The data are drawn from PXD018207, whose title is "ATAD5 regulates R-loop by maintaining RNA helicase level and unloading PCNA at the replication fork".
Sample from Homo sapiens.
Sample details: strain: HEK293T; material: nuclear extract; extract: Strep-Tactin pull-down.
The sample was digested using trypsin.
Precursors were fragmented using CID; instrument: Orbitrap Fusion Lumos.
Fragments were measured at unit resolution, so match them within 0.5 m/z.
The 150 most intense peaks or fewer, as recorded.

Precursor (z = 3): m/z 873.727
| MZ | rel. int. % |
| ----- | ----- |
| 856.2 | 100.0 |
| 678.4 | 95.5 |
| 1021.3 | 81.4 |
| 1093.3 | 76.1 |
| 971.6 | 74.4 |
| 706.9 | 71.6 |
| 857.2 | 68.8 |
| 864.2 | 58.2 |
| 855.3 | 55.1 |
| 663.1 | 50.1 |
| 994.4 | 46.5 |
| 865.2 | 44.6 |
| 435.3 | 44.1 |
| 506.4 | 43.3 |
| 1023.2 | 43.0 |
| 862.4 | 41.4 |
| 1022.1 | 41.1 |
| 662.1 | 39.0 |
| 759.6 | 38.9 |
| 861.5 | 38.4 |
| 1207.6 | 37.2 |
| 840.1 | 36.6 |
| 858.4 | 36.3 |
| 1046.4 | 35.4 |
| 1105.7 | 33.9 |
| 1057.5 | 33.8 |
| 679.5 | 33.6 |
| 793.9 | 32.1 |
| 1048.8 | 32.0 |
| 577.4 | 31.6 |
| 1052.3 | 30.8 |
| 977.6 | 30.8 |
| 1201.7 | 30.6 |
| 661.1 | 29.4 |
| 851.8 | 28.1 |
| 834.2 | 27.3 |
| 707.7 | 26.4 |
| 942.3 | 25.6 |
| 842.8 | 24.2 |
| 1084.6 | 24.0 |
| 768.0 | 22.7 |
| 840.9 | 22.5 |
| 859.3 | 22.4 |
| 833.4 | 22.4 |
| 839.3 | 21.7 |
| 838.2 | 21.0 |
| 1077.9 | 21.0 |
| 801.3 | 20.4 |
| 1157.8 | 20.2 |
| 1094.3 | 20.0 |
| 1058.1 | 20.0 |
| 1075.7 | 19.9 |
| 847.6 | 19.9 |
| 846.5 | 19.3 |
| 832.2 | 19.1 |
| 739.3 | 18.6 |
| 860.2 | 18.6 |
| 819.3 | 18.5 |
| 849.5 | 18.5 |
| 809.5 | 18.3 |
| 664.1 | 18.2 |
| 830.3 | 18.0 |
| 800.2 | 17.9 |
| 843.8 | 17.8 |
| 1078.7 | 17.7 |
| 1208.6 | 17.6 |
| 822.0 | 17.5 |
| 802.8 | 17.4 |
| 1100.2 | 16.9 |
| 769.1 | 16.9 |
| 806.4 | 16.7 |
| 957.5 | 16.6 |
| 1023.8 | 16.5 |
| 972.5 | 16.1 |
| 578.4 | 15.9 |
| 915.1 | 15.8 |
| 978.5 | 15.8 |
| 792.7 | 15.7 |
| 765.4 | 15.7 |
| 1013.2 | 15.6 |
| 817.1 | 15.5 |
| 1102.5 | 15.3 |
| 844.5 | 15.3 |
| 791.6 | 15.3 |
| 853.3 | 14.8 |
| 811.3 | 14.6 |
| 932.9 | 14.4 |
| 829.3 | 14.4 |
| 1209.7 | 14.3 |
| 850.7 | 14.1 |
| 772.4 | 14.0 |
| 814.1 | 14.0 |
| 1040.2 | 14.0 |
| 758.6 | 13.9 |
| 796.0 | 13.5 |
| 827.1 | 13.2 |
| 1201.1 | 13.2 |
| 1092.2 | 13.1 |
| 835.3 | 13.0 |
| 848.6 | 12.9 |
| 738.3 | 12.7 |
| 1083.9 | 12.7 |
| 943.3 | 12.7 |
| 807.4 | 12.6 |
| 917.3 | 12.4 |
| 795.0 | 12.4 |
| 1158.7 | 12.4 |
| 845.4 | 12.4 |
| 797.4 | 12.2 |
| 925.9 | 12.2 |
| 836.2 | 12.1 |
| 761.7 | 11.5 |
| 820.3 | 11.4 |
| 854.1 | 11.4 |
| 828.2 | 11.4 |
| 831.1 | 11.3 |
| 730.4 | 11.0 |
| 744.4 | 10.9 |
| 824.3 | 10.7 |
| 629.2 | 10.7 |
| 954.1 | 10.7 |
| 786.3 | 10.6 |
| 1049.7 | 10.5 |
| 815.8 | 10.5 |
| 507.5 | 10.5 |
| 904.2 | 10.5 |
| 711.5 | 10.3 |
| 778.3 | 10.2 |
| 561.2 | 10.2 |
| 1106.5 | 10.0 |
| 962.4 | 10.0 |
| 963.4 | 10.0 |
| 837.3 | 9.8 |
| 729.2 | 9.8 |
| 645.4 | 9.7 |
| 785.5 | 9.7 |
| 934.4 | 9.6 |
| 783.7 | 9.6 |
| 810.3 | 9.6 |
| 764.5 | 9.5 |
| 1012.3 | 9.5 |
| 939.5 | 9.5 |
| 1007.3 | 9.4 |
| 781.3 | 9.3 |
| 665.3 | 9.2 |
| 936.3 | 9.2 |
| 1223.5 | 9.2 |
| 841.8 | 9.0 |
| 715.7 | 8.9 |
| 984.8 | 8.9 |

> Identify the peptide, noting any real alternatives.
AFSC(cam)ISAC(cam)GPRPGRC(cam)C(triox)ITAAPYR (90%)

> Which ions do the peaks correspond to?
435.3	y3
506.4	y4
577.4	y5
678.4	y6
791.6	y7
1102.5	y9
706.9	y12++
862.4	y15++
977.6	y17++
1021.3	y18++
1157.8	y20++
1207.6	b11
759.6	b14++
915.1	b16++
971.6	b17++
1057.5	b19++
1093.3	b20++
507.5	y4 isotope
578.4	y5 isotope
679.5	y6 isotope
1208.6	b11 isotope

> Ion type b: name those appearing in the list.
b11, b14, b16, b17, b19 and b20.

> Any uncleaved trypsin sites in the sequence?
Missed cleavages: 1; C-terminal to R14.